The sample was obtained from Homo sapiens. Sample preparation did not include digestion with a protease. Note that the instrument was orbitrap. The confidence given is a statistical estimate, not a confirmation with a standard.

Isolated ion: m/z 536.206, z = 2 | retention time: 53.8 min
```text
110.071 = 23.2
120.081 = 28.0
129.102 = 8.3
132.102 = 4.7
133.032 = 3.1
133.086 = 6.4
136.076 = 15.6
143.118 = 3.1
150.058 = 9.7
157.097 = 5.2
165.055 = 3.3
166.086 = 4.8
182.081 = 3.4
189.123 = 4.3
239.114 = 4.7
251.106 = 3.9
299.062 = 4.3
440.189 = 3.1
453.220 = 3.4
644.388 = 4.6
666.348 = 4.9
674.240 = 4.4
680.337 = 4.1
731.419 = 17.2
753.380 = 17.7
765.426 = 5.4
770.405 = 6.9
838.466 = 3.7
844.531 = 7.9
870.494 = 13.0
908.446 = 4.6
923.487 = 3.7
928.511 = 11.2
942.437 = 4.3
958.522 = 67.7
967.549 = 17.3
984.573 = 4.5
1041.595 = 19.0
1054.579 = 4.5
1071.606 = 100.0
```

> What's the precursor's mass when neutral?
It comes to 1070.397 Da, via (m/z − 1.00728) × 2.

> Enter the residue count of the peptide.
Its length is 9 residues.

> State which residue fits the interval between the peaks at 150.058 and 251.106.
The residue matching the gap of 101.048 is threonine (T), residue mass 101.048.

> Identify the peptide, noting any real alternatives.
HTNSMCFTM
Confidence: 99%
Other contenders: n/a

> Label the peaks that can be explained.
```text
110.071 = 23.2 [immonium H]
120.081 = 28.0 [immonium F]
129.102 = 8.3 [none]
132.102 = 4.7 [none]
133.032 = 3.1 [none]
133.086 = 6.4 [none]
136.076 = 15.6 [none]
143.118 = 3.1 [none]
150.058 = 9.7 [y1]
157.097 = 5.2 [none]
165.055 = 3.3 [none]
166.086 = 4.8 [none]
182.081 = 3.4 [none]
189.123 = 4.3 [none]
239.114 = 4.7 [b2]
251.106 = 3.9 [y2]
299.062 = 4.3 [none]
440.189 = 3.1 [b4]
453.220 = 3.4 [none]
644.388 = 4.6 [none]
666.348 = 4.9 [none]
674.240 = 4.4 [b6]
680.337 = 4.1 [none]
731.419 = 17.2 [none]
753.380 = 17.7 [none]
765.426 = 5.4 [none]
770.405 = 6.9 [none]
838.466 = 3.7 [none]
844.531 = 7.9 [none]
870.494 = 13.0 [none]
908.446 = 4.6 [none]
923.487 = 3.7 [none]
928.511 = 11.2 [none]
942.437 = 4.3 [none]
958.522 = 67.7 [none]
967.549 = 17.3 [none]
984.573 = 4.5 [none]
1041.595 = 19.0 [none]
1054.579 = 4.5 [none]
1071.606 = 100.0 [none]
```
Likely interfering peptide: SPRSWRLGL, charge 2, m/z 536.31; its peaks: 132.102 y1; 189.123 y2; 644.388 y5; 731.419 y6; 770.405 b6; 984.573 y8